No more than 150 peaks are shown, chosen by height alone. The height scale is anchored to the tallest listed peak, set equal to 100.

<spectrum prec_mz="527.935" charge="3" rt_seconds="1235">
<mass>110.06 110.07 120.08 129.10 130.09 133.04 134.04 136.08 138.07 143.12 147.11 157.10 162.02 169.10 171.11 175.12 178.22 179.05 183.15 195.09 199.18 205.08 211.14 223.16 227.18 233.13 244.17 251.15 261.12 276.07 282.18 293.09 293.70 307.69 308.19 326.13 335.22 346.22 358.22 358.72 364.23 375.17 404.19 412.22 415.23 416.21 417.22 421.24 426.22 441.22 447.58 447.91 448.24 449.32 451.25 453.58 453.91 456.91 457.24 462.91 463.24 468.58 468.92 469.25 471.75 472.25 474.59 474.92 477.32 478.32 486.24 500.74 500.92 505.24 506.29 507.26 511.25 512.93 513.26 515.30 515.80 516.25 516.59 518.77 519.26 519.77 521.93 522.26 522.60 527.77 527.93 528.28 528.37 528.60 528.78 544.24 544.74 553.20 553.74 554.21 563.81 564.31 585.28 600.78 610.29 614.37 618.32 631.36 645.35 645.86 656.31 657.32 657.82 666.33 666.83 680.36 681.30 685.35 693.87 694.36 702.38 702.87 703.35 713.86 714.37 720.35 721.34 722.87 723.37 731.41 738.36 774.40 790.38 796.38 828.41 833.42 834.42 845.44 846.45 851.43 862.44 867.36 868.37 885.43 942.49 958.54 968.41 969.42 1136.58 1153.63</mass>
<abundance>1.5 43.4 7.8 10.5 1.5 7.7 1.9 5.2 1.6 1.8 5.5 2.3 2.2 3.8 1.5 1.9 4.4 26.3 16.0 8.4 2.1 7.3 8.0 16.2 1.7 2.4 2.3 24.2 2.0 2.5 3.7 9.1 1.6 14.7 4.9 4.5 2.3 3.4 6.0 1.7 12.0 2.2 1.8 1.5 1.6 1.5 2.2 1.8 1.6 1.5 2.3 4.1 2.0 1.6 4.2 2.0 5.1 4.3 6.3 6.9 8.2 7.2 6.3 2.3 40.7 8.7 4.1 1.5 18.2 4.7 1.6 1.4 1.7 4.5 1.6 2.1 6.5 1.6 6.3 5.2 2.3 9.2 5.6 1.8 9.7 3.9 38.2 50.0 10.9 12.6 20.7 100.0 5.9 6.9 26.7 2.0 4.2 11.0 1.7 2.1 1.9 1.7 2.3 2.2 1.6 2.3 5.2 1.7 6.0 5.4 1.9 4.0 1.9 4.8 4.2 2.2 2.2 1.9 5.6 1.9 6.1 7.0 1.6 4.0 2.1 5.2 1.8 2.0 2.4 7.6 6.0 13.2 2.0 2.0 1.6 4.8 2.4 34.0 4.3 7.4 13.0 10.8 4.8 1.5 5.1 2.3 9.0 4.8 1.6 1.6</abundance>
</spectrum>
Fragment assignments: 179.05 y_1 +C(cam); 293.09 y_2 +N; 553.20 y_4 +PY; 681.30 y_5 +K; 867.36 y_7 +GE; 968.41 y_8 +T; 666.33 y_11^2 +IIH; 722.87 y_12^2 +L; 251.15 b_2 +HL; 364.23 b_3 +I; 477.32 b_4 +I; 614.37 b_5 +H; 307.69 b_5^2; 358.22 b_6^2 +T; 451.25 b_8^2 +GE; 515.30 b_9^2 +K; 645.35 b_11^2 +PY; 702.38 b_12^2 +N; 276.07 y_2-NH3; 544.24 y_9-H2O^2; 600.78 y_10-H2O^2; 657.32 y_11-H2O^2; 713.86 y_12-H2O^2; 346.22 b_3-H2O; 506.29 b_9-H2O^2; 693.87 b_12-NH3^2; 223.16 a_2; 449.32 a_4; 521.93 precursor-H2O^3; 522.26 precursor-NH3^3; 527.93 precursor^3; 199.18 internal LI-CO; 227.18 internal LI; 233.13 internal PY-CO; 261.12 internal PY; 375.17 internal PYN; 412.22 internal GEKP; 416.21 internal TGEK; 110.07 immonium H; 133.04 immonium C(cam); 136.08 immonium Y; 134.04 immonium C(cam) iso1; 308.19 b_5^2 iso1; 358.72 b_6^2 iso1; 478.32 b_4 iso1; 515.80 b_9^2 iso1; 522.60 precursor-NH3^3 iso1; 645.86 b_11^2 iso1; 657.82 y_11-H2O^2 iso1; 666.83 y_11^2 iso1; 702.87 b_12^2 iso1; 714.37 y_12-H2O^2 iso1; 723.37 y_12^2 iso1; 868.37 y_7 iso1; 969.42 y_8 iso1
Interpretation: HLIIHTGEKPYNC(cam) [0.99]
Explained intensity: 44%; Precursor neutral mass: 1580.783 Da; Termini: one end was not made by the enzyme; Order taken from the database: G7-E8, P10-Y11

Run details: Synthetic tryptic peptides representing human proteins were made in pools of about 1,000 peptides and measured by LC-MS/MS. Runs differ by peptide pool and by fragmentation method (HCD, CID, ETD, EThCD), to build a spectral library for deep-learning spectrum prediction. Conditions of this sample: run type: standard; material: synthetic tryptic peptide pool. MS2 spectra: HCD, acquired on Orbitrap Fusion ETD. Sample: chemically synthesised peptides.